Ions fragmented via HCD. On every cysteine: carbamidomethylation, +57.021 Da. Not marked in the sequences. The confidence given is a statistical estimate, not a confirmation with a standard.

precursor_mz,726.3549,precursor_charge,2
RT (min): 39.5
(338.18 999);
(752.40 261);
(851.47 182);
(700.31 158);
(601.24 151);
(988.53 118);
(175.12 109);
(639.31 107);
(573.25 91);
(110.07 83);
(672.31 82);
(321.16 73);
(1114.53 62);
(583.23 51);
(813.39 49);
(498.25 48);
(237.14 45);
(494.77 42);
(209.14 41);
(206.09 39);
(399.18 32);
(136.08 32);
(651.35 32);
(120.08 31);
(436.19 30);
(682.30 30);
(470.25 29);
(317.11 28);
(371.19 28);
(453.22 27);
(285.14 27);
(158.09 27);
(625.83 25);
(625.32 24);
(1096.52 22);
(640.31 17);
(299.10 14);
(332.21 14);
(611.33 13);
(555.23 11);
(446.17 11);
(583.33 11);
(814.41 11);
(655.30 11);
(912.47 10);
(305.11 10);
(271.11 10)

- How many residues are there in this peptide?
  Length: 13 residues.

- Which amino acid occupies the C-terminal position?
  Arginine, symbol R.

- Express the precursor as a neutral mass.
  Neutral mass = 2 × (m/z − 1.00728) = 1450.695 Da.

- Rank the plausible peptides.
  1. SDGGFHVLSVDYR (99%)

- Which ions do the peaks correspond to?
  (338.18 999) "y2";
(752.40 261) "y6";
(851.47 182) "y7";
(700.31 158) "b7";
(601.24 151) "b6";
(988.53 118) "y8";
(175.12 109) "y1";
(639.31 107) "y5";
(573.25 91) "a6";
(110.07 83) "Imm-H";
(672.31 82) "a7";
(321.16 73) "y2-NH3";
(1114.53 62) "b11";
(583.23 51) "b6-H2O";
(813.39 49) "b8";
(498.25 48) "unknown";
(237.14 45) "int(HV)";
(494.77 42) "y8++";
(209.14 41) "int(HV-CO)";
(206.09 39) "unknown";
(399.18 32) "int(GGFH)";
(136.08 32) "Imm-Y";
(651.35 32) "unknown";
(120.08 31) "Imm-F";
(436.19 30) "y3-NH3";
(682.30 30) "b7-H2O";
(470.25 29) "unknown";
(317.11 28) "b4";
(371.19 28) "unknown";
(453.22 27) "y3";
(285.14 27) "int(FH)";
(158.09 27) "y1-NH3";
(625.83 25) "y11++ isotope";
(625.32 24) "y11++";
(1096.52 22) "b11-H2O";
(640.31 17) "unknown";
(299.10 14) "b4-H2O";
(332.21 14) "unknown";
(611.33 13) "unknown";
(555.23 11) "unknown";
(446.17 11) "b5-H2O";
(583.33 11) "unknown";
(814.41 11) "unknown";
(655.30 11) "unknown";
(912.47 10) "unknown";
(305.11 10) "unknown";
(271.11 10) "unknown"

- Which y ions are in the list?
  y1, y2, y3, y5, y6, y7, y8 and y11.

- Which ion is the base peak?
  The peak at m/z 338.18 is assigned to y2, which represents the last 2 residues (YR), charge 1+.

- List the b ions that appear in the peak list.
  b4, b6, b7, b8 and b11.